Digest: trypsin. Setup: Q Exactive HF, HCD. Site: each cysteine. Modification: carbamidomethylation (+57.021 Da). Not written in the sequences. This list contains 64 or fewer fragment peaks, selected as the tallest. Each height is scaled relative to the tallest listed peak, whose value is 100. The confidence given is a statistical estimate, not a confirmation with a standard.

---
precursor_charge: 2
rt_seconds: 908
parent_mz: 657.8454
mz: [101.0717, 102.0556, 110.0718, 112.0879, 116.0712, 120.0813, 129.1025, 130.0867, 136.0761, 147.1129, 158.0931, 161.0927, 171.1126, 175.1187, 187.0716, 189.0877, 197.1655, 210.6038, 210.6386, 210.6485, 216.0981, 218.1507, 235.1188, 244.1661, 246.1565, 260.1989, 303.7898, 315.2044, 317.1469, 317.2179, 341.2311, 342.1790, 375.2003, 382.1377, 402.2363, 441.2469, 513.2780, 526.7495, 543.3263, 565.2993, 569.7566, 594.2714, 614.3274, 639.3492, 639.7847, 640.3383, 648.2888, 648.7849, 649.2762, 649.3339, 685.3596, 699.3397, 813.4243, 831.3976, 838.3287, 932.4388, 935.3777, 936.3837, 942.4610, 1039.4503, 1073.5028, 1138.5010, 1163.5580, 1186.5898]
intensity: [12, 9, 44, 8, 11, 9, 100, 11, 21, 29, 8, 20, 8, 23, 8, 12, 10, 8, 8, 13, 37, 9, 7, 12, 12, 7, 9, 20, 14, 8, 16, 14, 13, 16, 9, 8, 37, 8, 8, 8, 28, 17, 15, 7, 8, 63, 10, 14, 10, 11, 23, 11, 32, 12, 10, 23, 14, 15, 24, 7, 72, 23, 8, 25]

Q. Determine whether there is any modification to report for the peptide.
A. No, none to report.

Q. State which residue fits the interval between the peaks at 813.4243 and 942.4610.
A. Taking the difference yields 129.0367, in agreement with glutamate (E), residue mass 129.0426.

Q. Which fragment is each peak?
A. 101.0717: imm(Q), 102.0556: imm(E), 112.0879: imm(R-NH3), 158.0931: y(1)-NH3, 175.1187: y(1), 342.1790: b(6)-H2O++, 513.2780: y(5), 614.3274: y(6), 649.3339: p-NH3++, 685.3596: y(7), 813.4243: y(8), 942.4610: y(9), 1073.5028: y(10), 1186.5898: y(11)

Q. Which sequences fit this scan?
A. KLMEQATPSPGR [near certain]

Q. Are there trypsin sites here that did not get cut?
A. 1 missed: after K1.

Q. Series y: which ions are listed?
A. y1, y5, y6, y7, y8, y9, y10 and y11.

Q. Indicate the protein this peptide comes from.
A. SH3 domain-containing kinase-binding protein 1-like (LOC116303942, A0A6P8IQS6, Actinia tenebrosa), residues 213 to 224.

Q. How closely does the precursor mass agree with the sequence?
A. The m/z calculates to 657.8454, so the error is +0.1 ppm.